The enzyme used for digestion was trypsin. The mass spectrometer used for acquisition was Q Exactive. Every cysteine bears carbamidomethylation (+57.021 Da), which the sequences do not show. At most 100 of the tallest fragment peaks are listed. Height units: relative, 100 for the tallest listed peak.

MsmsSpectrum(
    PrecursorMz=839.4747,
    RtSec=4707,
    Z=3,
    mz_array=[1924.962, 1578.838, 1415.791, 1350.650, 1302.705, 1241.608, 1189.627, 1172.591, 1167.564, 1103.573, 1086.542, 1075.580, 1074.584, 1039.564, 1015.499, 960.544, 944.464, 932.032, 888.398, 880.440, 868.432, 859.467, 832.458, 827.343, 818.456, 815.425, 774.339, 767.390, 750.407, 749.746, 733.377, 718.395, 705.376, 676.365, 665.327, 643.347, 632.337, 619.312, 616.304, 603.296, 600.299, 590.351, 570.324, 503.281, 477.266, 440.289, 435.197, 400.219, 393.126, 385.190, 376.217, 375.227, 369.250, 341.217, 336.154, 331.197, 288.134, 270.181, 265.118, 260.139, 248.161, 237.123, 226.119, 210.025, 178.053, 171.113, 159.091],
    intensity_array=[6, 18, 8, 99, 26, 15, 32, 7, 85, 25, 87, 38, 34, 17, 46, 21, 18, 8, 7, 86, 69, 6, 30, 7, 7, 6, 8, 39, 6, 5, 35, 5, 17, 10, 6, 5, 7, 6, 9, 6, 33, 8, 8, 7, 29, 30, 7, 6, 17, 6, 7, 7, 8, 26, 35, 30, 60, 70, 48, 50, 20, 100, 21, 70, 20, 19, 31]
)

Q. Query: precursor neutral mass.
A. The expression (m/z − 1.00728) × 3 evaluates to 2515.402 Da.

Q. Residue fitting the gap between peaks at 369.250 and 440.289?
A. The separation is 71.039, consistent with alanine (A) at residue mass 71.037.

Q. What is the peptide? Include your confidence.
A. VGLVAVDKGVYILNDKNQLTQTK
Confidence: very strong, 99%
Not ruled out: n/a

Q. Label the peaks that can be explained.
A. 248.161 = y2 +TK; 376.217 = y3 +Q; 477.266 = y4 +T; 590.351 = y5 +L; 832.458 = y7 +NQ; 960.544 = y8 +K; 1075.580 = y9 +D; 1189.627 = y10 +N; 1302.705 = y11 +L; 1415.791 = y12 +I; 1578.838 = y13 +Y; 932.032 = y16^2 +KGV; 1074.584 = y19^2 +AVD; 749.746 = y20^3 +V; 270.181 = b3 +VGL; 369.250 = b4 +V; 440.289 = b5 +A; 815.425 = y7-NH3; 1172.591 = y10-NH3; 643.347 = y11-NH3^2; 859.467 = y15-NH3^2; 341.217 = int. ILN; 400.219 = int. VDKG